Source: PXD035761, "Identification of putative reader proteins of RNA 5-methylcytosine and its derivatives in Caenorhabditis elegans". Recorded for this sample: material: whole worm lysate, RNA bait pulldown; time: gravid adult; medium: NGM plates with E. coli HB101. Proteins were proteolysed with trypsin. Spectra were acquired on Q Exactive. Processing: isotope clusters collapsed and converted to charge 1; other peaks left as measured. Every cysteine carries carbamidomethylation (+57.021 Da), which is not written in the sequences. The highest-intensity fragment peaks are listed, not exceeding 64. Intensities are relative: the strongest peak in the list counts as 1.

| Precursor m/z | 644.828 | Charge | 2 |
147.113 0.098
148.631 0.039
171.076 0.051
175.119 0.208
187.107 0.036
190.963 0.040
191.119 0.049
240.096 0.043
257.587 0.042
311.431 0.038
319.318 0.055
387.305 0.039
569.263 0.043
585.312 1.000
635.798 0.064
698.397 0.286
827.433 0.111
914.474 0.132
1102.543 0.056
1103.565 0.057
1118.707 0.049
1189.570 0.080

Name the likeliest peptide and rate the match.
VSTSSELPNQAR - confident, 99%

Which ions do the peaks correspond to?
y1+	175.12
b2+	187.11
y5+	585.31
y6+	698.40
y7+	827.43
y8+	914.47
y10+	1102.54
y11+	1189.57

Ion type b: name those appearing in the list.
b2.

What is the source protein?
Peroxisomal biogenesis factor 3 (prx-3, Q18028), residues 42 to 53.

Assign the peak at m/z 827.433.
At m/z 827.433: y7+, corresponding to the last 7 residues (ELPNQAR), charge 1+.